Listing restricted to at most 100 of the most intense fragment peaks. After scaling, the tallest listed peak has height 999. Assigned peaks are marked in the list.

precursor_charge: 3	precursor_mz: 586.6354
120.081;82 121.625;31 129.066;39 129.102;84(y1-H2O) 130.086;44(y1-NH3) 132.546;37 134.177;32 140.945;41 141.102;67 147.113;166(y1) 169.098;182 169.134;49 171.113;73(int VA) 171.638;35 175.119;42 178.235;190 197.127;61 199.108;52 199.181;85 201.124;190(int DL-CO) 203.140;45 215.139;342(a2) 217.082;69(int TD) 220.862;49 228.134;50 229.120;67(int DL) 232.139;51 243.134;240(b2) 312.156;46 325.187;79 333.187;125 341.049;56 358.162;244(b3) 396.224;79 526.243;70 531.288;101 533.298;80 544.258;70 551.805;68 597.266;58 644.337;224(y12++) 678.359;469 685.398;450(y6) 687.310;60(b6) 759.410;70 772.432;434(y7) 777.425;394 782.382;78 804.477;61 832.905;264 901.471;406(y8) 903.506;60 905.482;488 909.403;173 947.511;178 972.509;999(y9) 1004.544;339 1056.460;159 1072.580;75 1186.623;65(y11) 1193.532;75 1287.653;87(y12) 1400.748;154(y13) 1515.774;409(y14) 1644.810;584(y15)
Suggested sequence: IEDLTDVAESPLRGDK 99%
Mods: none | Formula: C74H124N20O29 | Calculated mass: 1756.8843 Da | Precursor error: +0.0 ppm | Bonds covered: 11 of 15

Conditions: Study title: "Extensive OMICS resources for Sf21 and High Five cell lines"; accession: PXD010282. The study's record names Spodoptera frugiperda and Trichoplusia ni. Conditions of this sample: strain: High Five; material: cells; extract: tryptic peptides, high pH reversed-phase prefractionated; method: MaxQuant Andromeda peak list, HCD FTMS. Digestion protease: trypsin. Fragment peaks have been charge-reduced to 1+ wherever their charge could be determined.